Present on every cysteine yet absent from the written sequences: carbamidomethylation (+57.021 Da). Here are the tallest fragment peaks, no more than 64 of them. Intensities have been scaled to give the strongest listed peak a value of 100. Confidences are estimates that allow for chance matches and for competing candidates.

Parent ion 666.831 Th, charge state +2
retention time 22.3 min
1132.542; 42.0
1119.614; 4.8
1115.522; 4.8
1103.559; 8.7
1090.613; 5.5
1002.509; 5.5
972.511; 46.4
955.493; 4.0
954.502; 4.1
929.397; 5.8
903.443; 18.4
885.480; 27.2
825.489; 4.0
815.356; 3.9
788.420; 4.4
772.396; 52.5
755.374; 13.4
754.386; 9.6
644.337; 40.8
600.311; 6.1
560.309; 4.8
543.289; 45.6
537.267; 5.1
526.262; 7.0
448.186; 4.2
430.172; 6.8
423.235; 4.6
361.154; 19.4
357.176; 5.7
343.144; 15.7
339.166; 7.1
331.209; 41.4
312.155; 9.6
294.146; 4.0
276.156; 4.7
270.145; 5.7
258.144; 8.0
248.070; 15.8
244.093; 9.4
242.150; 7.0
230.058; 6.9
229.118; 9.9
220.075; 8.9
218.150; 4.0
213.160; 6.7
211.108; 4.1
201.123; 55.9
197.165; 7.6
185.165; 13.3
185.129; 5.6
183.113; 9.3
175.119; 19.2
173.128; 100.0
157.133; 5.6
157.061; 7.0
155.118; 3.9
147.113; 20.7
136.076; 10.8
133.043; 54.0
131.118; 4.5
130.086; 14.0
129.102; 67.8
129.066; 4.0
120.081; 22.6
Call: SICSLQTPDGVR 0.99
PTMs: only the fixed ones
Calculated mass: 1331.6503 Da
Share of listed intensity explained: 66%
Source protein: Arylamine N-acetyltransferase, pineal gland isozyme NAT-3 (P13914)
Species: Gallus gallus
Precursor neutral mass: 1331.647 Da
Stretches of unproven order: S1-I2, P8-D9, G10-V11
Assignments:
1132.542; 42.0 (y10)
1119.614; 4.8 (unknown)
1115.522; 4.8 (y10-NH3)
1103.559; 8.7 (unknown)
1090.613; 5.5 (unknown)
1002.509; 5.5 (unknown)
972.511; 46.4 (y9)
955.493; 4.0 (y9-NH3)
954.502; 4.1 (y9-H2O)
929.397; 5.8 (unknown)
903.443; 18.4 (unknown)
885.480; 27.2 (y8)
825.489; 4.0 (unknown)
815.356; 3.9 (unknown)
788.420; 4.4 (unknown)
772.396; 52.5 (y7)
755.374; 13.4 (y7-NH3)
754.386; 9.6 (y7-H2O)
644.337; 40.8 (y6)
600.311; 6.1 (unknown)
560.309; 4.8 (unknown)
543.289; 45.6 (y5)
537.267; 5.1 (unknown)
526.262; 7.0 (y5-NH3)
448.186; 4.2 (b4)
430.172; 6.8 (b4-H2O)
423.235; 4.6 (unknown)
361.154; 19.4 (b3)
357.176; 5.7 (unknown)
343.144; 15.7 (b3-H2O)
339.166; 7.1 (unknown)
331.209; 41.4 (y3)
312.155; 9.6 (unknown)
294.146; 4.0 (unknown)
276.156; 4.7 (unknown)
270.145; 5.7 (unknown)
258.144; 8.0 (unknown)
248.070; 15.8 (internal CS)
244.093; 9.4 (unknown)
242.150; 7.0 (internal LQ)
230.058; 6.9 (internal CS-H2O)
229.118; 9.9 (unknown)
220.075; 8.9 (internal CS-CO)
218.150; 4.0 (unknown)
213.160; 6.7 (unknown)
211.108; 4.1 (unknown)
201.123; 55.9 (b2)
197.165; 7.6 (unknown)
185.165; 13.3 (unknown)
185.129; 5.6 (unknown)
183.113; 9.3 (b2-H2O)
175.119; 19.2 (y1)
173.128; 100.0 (a2)
157.133; 5.6 (unknown)
157.061; 7.0 (unknown)
155.118; 3.9 (unknown)
147.113; 20.7 (unknown)
136.076; 10.8 (unknown)
133.043; 54.0 (immonium C(cam))
131.118; 4.5 (unknown)
130.086; 14.0 (unknown)
129.102; 67.8 (unknown)
129.066; 4.0 (unknown)
120.081; 22.6 (unknown)

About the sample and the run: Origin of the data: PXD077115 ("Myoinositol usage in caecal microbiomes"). The sample derives from Gallus gallus. Conditions of this sample: material: enrichment culture cell pellet from caecal digesta; treatment: 13C-labelled myo-inositol, 1 mM; dose: 1 mM; time: 8 hour incubation; medium: anaerobic minimal medium, 39 °C. enzyme=trypsin. Instrument: Q Exactive HF; fragmentation: HCD.